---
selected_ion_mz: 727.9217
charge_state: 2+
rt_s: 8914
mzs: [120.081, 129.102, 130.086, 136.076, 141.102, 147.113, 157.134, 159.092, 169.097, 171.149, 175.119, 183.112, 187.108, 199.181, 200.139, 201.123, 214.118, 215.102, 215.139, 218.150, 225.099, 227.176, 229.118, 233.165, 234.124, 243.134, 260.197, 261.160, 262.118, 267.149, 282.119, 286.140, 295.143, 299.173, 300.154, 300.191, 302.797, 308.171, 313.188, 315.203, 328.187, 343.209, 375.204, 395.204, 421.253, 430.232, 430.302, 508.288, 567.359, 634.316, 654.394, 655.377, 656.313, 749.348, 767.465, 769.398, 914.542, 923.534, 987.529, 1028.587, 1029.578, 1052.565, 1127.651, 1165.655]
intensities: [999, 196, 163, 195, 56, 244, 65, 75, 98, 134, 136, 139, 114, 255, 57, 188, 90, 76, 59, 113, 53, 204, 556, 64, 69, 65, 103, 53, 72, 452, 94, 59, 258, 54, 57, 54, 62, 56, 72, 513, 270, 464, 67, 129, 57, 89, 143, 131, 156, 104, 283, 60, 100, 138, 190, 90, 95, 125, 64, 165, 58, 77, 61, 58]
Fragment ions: y1 +K 147.113; y2 +L 260.197; y4 +GI 430.302; y5 +H 567.359; y6 +S 654.394; y8 +FI 914.542; y9 +N 1028.587; y10 +V 1127.651; b2 +LD 229.118; b3 +V 328.187; y1-H2O 129.102; y1-NH3 130.086; a2 201.123; a3 300.191; SHG internal 282.119; HGI internal 308.171; VVN internal 313.188; NFI internal 375.204; ISHG internal 395.204; HGIL internal 421.253; immonium F 120.081
What it could be:
1. LDVVNFISHGILK (confidence 0.99)
Molecular formula: C68H111N17O18
Monoisotopic mass: 1453.8293 Da
Error: -0.3 ppm
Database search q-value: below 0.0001
Organism: Proteus mirabilis
Neutral mass: 1453.829 Da
Order taken from the database: L1-D2, F6-I7, G10-I11

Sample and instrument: The study covers Candida albicans and Proteus mirabilis HI4320. Conditions of this sample: strain: HI4320; medium: KBM cell culture medium; treatment: none (unconditioned medium); time: 5 h. Enzyme: trypsin. The experiment used Q Exactive HF as its mass spectrometer.